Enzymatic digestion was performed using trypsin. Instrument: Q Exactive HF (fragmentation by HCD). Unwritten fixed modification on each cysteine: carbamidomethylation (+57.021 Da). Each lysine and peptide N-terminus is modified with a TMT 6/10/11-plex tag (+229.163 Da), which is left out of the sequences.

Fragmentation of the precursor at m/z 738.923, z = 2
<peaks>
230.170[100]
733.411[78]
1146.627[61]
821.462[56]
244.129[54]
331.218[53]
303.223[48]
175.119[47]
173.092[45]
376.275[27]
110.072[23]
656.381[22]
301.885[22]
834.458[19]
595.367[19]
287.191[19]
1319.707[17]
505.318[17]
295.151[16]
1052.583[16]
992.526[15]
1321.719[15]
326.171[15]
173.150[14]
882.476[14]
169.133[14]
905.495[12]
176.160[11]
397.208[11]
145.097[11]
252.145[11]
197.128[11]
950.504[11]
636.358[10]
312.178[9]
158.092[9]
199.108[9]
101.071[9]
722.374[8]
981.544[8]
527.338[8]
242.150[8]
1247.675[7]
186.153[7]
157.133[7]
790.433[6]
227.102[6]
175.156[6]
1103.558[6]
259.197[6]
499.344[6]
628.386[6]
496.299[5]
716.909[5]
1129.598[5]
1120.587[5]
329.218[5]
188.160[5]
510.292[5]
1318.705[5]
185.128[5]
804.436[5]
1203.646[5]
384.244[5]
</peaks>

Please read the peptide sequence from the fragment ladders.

Converting the precursor at m/z 738.923 (2+) to neutral mass gives 1475.831 Da.

Series: y; read from: C-terminus; start: water plus a proton (19.018):
y1 175.119: +156.101 = R
y2 312.178: +137.059 = H
y4 496.299: +184.121 = a mass that would fit A + L/I
y5 595.367: +99.068 = V
y7 821.462: +226.095 = a mass that would fit E + P
y8 950.504: +129.042 = E
y10 1146.627: +196.123 = a mass that would fit P + V
Mass difference, last y ion to MH+: 330.21 = T with the terminal +229.16

We read the b series from the N-terminus, starting from a proton (1.007):
b1 331.218: +330.211 = T with the terminal +229.16
b3 527.338: +196.120 = a mass that would fit P + V
b4 656.381: +129.043 = E
b6 882.476: +226.095 = a mass that would fit E + P
b7 981.544: +99.068 = V
b8 1052.583: +71.039 = A
From the end of the b ladder to the whole peptide (MH+, less water): 406.25 = a gap that this step does not resolve

Between the cleavages of b 1052.583 and y 312.178, by the precursor mass: 113.08 = L/I

The steps fix T<gap 196.120>E<gap 226.095>VALHR, where a mass stands for residues that they leave open. Any L could be I.

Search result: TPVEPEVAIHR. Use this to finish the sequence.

196.120 Da is PV, whose residues add up to 196.121.
226.095 Da is PE, whose residues add up to 226.095.
Whole peptide: calculated 1475.830 Da, measured 1475.831.

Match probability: 99%
Labelled peaks:
110.072 → imm. H
158.092 → y1-NH3
175.119 → y1
230.170 → intact tag
295.151 → y2-NH3
303.223 → a1
312.178 → y2
326.171 → internal PVE
331.218 → b1
397.208 → internal PEVA
496.299 → y4
499.344 → a3
510.292 → internal PEVAI
527.338 → b3
595.367 → y5
628.386 → a4
656.381 → b4
804.436 → y7-NH3
821.462 → y7
882.476 → b6
950.504 → y8
981.544 → b7
1052.583 → b8
1129.598 → y10-NH3
1146.627 → y10